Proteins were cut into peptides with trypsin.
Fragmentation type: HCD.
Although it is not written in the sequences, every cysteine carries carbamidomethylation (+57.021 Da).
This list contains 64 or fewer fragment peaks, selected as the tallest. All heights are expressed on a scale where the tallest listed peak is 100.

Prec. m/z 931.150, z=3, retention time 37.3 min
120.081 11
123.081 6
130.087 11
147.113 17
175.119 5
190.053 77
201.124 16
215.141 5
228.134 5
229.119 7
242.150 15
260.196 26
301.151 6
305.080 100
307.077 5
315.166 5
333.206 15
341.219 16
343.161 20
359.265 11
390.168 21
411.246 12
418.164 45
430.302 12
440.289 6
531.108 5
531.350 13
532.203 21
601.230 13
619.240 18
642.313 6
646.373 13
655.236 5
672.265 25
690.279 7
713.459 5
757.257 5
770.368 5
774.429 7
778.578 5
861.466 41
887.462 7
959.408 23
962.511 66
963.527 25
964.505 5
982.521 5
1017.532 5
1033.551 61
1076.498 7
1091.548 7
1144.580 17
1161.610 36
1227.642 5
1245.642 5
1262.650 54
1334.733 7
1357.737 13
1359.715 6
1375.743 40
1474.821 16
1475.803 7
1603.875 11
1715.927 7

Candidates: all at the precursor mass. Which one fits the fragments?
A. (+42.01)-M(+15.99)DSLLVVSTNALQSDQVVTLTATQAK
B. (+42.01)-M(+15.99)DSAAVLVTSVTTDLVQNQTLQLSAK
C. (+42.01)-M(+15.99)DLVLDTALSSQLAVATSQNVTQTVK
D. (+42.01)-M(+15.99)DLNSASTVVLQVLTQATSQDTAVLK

Selected: D, (+42.01)-M(+15.99)DLNSASTVVLQVLTQATSQDTAVLK.

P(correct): 0.99
Fragment annotation:
147.113	y1
260.196	y2
359.265	y3
430.302	y4
531.350	y5
646.373	y6
774.429	y7
861.466	y8
962.511	y9
1033.551	y10
1161.610	y11
1262.650	y12
1375.743	y13
1474.821	y14
1715.927	y16
190.053	b1
305.080	b2
418.164	b3
532.203	b4
619.240	b5
690.279	b6
1076.498	b10
130.087	y1-NH3
1144.580	y11-NH3
1245.642	y12-NH3
1357.737	y13-H2O
601.230	b5-H2O
672.265	b6-H2O
959.408	b9-H2O
390.168	a3
201.124	int(TV)
215.141	int(LT)
228.134	int(LN)
229.119	int(DL)
242.150	int(LQ)
301.151	int(TQA)
315.166	int(LNS)
341.219	int(VLQ)
343.161	int(DLN)
440.289	int(VVLQ)